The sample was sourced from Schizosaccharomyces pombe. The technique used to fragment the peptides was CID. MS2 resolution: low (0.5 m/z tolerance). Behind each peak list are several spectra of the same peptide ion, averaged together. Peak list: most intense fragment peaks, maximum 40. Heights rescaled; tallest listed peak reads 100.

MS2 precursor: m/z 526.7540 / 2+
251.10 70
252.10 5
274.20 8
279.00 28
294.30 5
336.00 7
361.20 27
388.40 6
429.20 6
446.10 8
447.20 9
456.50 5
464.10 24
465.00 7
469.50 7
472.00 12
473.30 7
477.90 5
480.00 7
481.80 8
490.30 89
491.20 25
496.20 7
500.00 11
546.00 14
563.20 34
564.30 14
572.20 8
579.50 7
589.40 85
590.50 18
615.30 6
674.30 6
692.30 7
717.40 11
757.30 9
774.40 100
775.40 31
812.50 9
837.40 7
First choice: DYGQVESVR [very high, 99%]
PTMs: none; Calculated monoisotopic mass: 1051.4934 Da; Matched intensity: 83%; Protein match: U4/U6 snRNA-associated-splicing factor prp24 (prp24, Q9USY2); Order taken from the database: D1-Y2, V8-R9
Labelled peaks:
251.10 70 a(2)
252.10 5 n/a
274.20 8 y(2)
279.00 28 b(2)
294.30 5 n/a
336.00 7 b(3)
361.20 27 y(3)
388.40 6 n/a
429.20 6 n/a
446.10 8 b(4)-H2O
447.20 9 b(4)-NH3
456.50 5 n/a
464.10 24 b(4)
465.00 7 b(4)+i
469.50 7 n/a
472.00 12 n/a
473.30 7 y(4)-NH3
477.90 5 n/a
480.00 7 n/a
481.80 8 n/a
490.30 89 y(4)
491.20 25 y(4)+i
496.20 7 n/a
500.00 11 n/a
546.00 14 n/a
563.20 34 b(5)
564.30 14 b(5)+i
572.20 8 y(5)-NH3
579.50 7 n/a
589.40 85 y(5)
590.50 18 y(5)+i
615.30 6 n/a
674.30 6 b(6)-H2O
692.30 7 b(6)
717.40 11 y(6)
757.30 9 y(7)-NH3
774.40 100 y(7)
775.40 31 y(7)+i
812.50 9 n/a
837.40 7 n/a